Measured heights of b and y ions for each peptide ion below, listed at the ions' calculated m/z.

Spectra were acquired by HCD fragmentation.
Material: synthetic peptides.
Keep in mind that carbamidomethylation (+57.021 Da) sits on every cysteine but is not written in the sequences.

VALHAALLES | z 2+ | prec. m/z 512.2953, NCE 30
(106.050, 34%) "y1+"
(171.113, 3%) "b2+"
(235.092, 13%) "y2+"
(282.169, 1%) "b6++"
(338.711, 3%) "b7++"
(348.177, 2%) "y3+"
(395.253, 2%) "b8++"
(421.256, 8%) "b4+"
(459.774, 1%) "b9++"
(492.293, 15%) "b5+"
(563.330, 44%) "b6+"
(676.414, 100%) "b7+"
(789.498, 48%) "b8+"
(918.541, 11%) "b9+"

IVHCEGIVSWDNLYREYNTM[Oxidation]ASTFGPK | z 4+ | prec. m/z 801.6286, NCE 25
(147.113, 10%) "y1+"
(301.187, 14%) "y3+"
(350.219, 10%) "b3+"
(405.202, 7%) "b7++"
(427.707, 7%) "y8++"
(454.737, 10%) "b8++"
(478.231, 24%) "y9++"
(498.253, 10%) "b9++"
(510.249, 7%) "b4+"
(549.303, 7%) "y5+"
(636.335, 28%) "y6+"
(639.292, 7%) "b5+"
(648.806, 7%) "b11++"
(696.313, 31%) "b6+"
(705.827, 7%) "b12++"
(707.372, 55%) "y7+"
(750.353, 7%) "b18+++"
(759.356, 17%) "y13++"
(762.369, 14%) "b13++"
(784.036, 17%) "b19+++"
(809.397, 100%) "b7+"
(840.888, 62%) "y14++"
(854.408, 28%) "y8+"
(897.430, 28%) "y15++"
(908.466, 69%) "b8+"
(921.951, 7%) "b15++"
(954.451, 48%) "y16++"
(955.455, 31%) "y9+"
(986.473, 21%) "b16++"
(995.498, 34%) "b9+"
(997.785, 7%) "y25+++"
(1011.965, 79%) "y17++"
(1068.004, 7%) "b17++"
(1069.498, 17%) "y10+"
(1105.005, 24%) "y18++"
(1125.026, 34%) "b18++"
(1148.521, 55%) "y19++"
(1198.055, 7%) "y20++"

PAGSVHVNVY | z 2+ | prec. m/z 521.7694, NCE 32
(169.097, 21%) "b2+"
(182.081, 21%) "y1+"
(226.119, 7%) "b3+"
(275.143, 28%) "b6++"
(281.150, 7%) "y2+"
(313.151, 4%) "b4+"
(324.677, 18%) "b7++"
(381.698, 100%) "b8++"
(412.219, 6%) "b5+"
(431.233, 15%) "b9++"
(549.278, 28%) "b6+"
(631.320, 8%) "y5+"
(648.346, 13%) "b7+"
(730.388, 2%) "y6+"
(762.389, 18%) "b8+"
(861.458, 6%) "b9+"
(874.442, 12%) "y8+"
(945.479, 17%) "y9+"

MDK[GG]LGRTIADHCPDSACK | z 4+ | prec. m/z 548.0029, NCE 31
(147.113, 13%) "y1+"
(247.075, 11%) "b2+"
(307.143, 14%) "y2+"
(339.150, 26%) "y6++"
(378.181, 4%) "y3+"
(408.213, 3%) "b6++"
(419.165, 17%) "y7++"
(451.563, 7%) "b11+++"
(465.213, 22%) "y4+"
(487.695, 12%) "y8++"
(489.213, 6%) "b3+"
(504.906, 9%) "b12+++"
(515.279, 6%) "b8++"
(529.905, 16%) "y14+++"
(567.600, 25%) "y15+++"
(575.600, 3%) "b14+++"
(580.240, 9%) "y5+"
(580.727, 8%) "y10++"
(602.297, 3%) "b4+"
(608.311, 9%) "b10++"
(648.312, 42%) "y16+++"
(676.841, 14%) "b11++"
(677.292, 100%) "y6+"
(686.655, 76%) "y17+++"
(687.792, 4%) "y12++"
(756.856, 8%) "b12++"
(837.323, 16%) "y7+"
(850.896, 6%) "y15++"
(1215.615, 6%) "b10+"

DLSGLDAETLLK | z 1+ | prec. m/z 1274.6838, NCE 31
(147.113, 12%) "y1+"
(229.118, 8%) "b2+"
(260.197, 30%) "y2+"
(316.150, 10%) "b3+"
(373.172, 62%) "b4+"
(373.281, 21%) "y3+"
(474.329, 100%) "y4+"
(486.256, 45%) "b5+"
(601.283, 36%) "b6+"
(603.371, 43%) "y5+"
(672.320, 54%) "b7+"
(674.408, 80%) "y6+"
(789.435, 21%) "y7+"
(801.362, 44%) "b8+"
(902.410, 62%) "b9+"
(959.541, 17%) "y9+"
(1015.494, 32%) "b10+"
(1046.573, 19%) "y10+"
(1128.578, 13%) "b11+"
(1159.657, 30%) "y11+"

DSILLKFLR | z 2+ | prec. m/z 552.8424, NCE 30
(175.119, 17%) "y1+"
(203.066, 14%) "b2+"
(282.187, 2%) "y4++"
(288.203, 5%) "y2+"
(316.150, 55%) "b3+"
(338.729, 6%) "y5++"
(395.271, 46%) "y6++"
(429.234, 35%) "b4+"
(435.271, 36%) "y3+"
(451.813, 36%) "y7++"
(495.329, 40%) "y8++"
(542.318, 5%) "b5+"
(563.366, 89%) "y4+"
(676.450, 100%) "y5+"
(789.535, 93%) "y6+"
(817.482, 3%) "b7+"
(902.619, 9%) "y7+"
(930.566, 4%) "b8+"

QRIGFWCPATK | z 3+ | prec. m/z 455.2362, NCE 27
(147.113, 6%) "y1+"
(208.629, 11%) "y4++"
(228.140, 2%) "b4++"
(248.160, 21%) "y2+"
(285.167, 6%) "b2+"
(288.644, 8%) "y5++"
(319.198, 10%) "y3+"
(381.684, 7%) "y6++"
(394.714, 9%) "b6++"
(416.250, 100%) "y4+"
(455.272, 26%) "b4+"
(474.729, 8%) "b7++"
(576.281, 49%) "y5+"
(602.341, 56%) "b5+"
(618.321, 4%) "y10++"
(762.360, 21%) "y6+"
(788.420, 27%) "b6+"
(948.451, 4%) "b7+"
(966.450, 2%) "y8+"

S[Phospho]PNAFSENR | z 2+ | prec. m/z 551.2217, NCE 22
(175.119, 3%) "y1+"
(265.058, 12%) "b2+"
(289.162, 13%) "y2+"
(379.101, 10%) "b3+"
(418.204, 7%) "y3+"
(419.196, 6%) "y7++"
(450.138, 26%) "b4+"
(467.723, 19%) "y8++"
(505.237, 50%) "y4+"
(597.207, 7%) "b5+"
(652.305, 74%) "y5+"
(723.342, 100%) "y6+"
(837.385, 16%) "y7+"

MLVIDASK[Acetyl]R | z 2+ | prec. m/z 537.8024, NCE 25
(175.119, 4%) "y1+"
(245.132, 87%) "b2+"
(344.200, 55%) "b3+"
(366.206, 2%) "y6++"
(415.740, 15%) "y7++"
(432.257, 11%) "y3+"
(457.284, 7%) "b4+"
(472.282, 2%) "y8++"
(503.294, 20%) "y4+"
(572.311, 2%) "b5+"
(618.321, 76%) "y5+"
(643.348, 1%) "b6+"
(731.405, 100%) "y6+"
(830.473, 81%) "y7+"
(943.557, 8%) "y8+"

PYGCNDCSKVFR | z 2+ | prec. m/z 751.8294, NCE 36
(175.119, 48%) "y1+"
(261.123, 28%) "b2+"
(318.145, 21%) "b3+"
(322.187, 29%) "y2+"
(421.256, 24%) "y3+"
(513.245, 7%) "y8++"
(549.351, 7%) "y4+"
(593.261, 8%) "y9++"
(621.771, 31%) "y10++"
(636.383, 19%) "y5+"
(703.303, 15%) "y11++"
(796.413, 67%) "y6+"
(911.440, 29%) "y7+"
(1025.483, 47%) "y8+"
(1185.514, 22%) "y9+"
(1242.535, 100%) "y10+"
(1405.599, 28%) "y11+"

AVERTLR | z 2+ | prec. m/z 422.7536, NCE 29
(171.113, 38%) "b2+"
(175.119, 100%) "y1+"
(273.180, 54%) "y4++"
(288.203, 16%) "y2+"
(337.701, 12%) "y5++"
(387.235, 4%) "y6++"
(389.251, 22%) "y3+"
(456.257, 7%) "b4+"
(557.304, 13%) "b5+"
(670.388, 30%) "b6+"
(674.394, 4%) "y5+"